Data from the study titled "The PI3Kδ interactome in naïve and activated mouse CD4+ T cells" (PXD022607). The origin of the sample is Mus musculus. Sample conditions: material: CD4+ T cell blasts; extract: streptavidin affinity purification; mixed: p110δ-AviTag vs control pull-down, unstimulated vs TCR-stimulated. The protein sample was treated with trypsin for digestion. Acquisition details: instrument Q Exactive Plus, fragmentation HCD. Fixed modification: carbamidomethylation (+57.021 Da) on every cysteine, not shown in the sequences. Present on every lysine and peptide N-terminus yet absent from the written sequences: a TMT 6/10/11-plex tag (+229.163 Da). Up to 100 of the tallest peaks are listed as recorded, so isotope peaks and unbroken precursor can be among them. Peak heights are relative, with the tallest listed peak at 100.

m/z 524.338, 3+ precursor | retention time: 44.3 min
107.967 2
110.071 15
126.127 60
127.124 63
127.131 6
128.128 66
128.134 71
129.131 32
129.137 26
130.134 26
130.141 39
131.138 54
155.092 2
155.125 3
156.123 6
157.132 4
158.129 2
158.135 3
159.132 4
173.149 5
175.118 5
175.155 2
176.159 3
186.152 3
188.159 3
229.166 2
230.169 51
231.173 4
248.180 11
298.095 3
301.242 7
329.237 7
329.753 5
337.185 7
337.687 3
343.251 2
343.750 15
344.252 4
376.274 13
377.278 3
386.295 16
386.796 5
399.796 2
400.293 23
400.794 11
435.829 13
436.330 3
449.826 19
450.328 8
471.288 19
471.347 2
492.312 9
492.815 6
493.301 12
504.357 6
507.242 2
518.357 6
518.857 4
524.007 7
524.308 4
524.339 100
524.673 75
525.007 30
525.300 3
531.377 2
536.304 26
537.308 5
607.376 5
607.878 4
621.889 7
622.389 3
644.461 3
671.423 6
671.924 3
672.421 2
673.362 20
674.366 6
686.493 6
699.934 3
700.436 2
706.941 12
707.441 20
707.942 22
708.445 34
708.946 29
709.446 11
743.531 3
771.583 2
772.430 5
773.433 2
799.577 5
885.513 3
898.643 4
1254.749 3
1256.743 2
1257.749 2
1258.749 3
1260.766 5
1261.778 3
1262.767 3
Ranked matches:
1. VKLVHCK	0.99
Theoretical neutral mass: 1569.9997 Da
Share of listed intensity explained: 72%
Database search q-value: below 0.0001
Taxon: Mus musculus
Order taken from the database: none
Annotation: 376.274 y(1), 536.304 y(2), 673.362 y(3), 337.185 y(3)++, 772.430 y(4), 885.513 y(5), 621.889 y(6)++, 329.237 b(1), 686.493 b(2), 343.750 b(2)++, 799.577 b(3), 400.293 b(3)++, 898.643 b(4), 449.826 b(4)++, 518.357 b(5)++, 301.242 a(1), 771.583 a(3), 524.339 prec+++, 110.071 immonium H, 230.169 cleaved tag, 126.127 reporter, 127.124 reporter, 127.131 reporter, 128.128 reporter, 128.134 reporter, 129.131 reporter, 129.137 reporter, 130.134 reporter, 130.141 reporter, 131.138 reporter, 231.173 cleaved tag isotope, 337.687 y(3)++ isotope, 344.252 b(2)++ isotope, 377.278 y(1) isotope, 400.794 b(3)++ isotope, 450.328 b(4)++ isotope, 518.857 b(5)++ isotope, 524.673 prec+++ isotope, 525.007 prec+++ 2nd isotope, 537.308 y(2) isotope, 622.389 y(6)++ isotope, 674.366 y(3) isotope, 773.433 y(4) isotope